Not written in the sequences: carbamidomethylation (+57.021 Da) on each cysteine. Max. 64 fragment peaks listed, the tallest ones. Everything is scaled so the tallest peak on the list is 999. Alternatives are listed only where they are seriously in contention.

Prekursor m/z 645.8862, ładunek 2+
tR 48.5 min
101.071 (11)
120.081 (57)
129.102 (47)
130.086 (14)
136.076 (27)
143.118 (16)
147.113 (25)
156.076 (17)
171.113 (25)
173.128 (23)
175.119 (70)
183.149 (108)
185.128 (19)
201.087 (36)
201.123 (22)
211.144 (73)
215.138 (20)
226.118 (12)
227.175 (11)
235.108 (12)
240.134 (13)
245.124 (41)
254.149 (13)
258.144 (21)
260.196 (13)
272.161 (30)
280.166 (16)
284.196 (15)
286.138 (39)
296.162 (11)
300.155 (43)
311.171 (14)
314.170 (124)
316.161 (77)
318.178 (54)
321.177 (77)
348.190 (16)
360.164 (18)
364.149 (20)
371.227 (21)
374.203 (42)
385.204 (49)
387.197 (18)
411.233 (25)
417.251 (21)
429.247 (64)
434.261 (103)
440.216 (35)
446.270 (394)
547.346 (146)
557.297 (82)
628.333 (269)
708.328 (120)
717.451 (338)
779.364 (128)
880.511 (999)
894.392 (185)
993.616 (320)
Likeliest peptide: LSPLYAVILSSK
Certainty: firm, 99%
Alternatives: -
Molecular formula: C61H103N13O17 | Theoretical neutral mass: 1289.7595 Da | Mass error: -1.3 ppm | Share of listed intensity explained: 45% | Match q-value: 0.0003 | Protein: CAF17 C-terminal domain-containing protein (PPAR00522_LOCUS13783, A0A7S0V6Q6) | Residues: 70-81 | Observed mass: 1289.758 Da | Residues whose order the peaks leave open: L1-S2, P3-L4, A6-V7
Peak assignments: y8 880.511, y7 717.451, y5 547.346, int PL-CO 183.149, y4 434.261, y3 321.177, int PL 211.144, y1-H2O 129.102, Imm-Y 136.076, y1 147.113, int AV 171.113, a2 173.128, b2 201.123, int AV-CO 143.118, b3-H2O 280.166, int LYA 348.190, int AVI 284.196, y1-NH3 130.086, int YA 235.108, int IL 227.175

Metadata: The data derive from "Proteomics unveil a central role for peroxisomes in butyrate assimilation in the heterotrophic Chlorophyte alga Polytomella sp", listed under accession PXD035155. Biological source: Polytomella sp. SAG 198.80. Sample details: strain: SAG 198.80; material: cells; medium: HBP medium with butyrate (1 gC/L); time: exponential growth phase. Protein cleavage by trypsin. Mass spectrometer used: Q Exactive HF.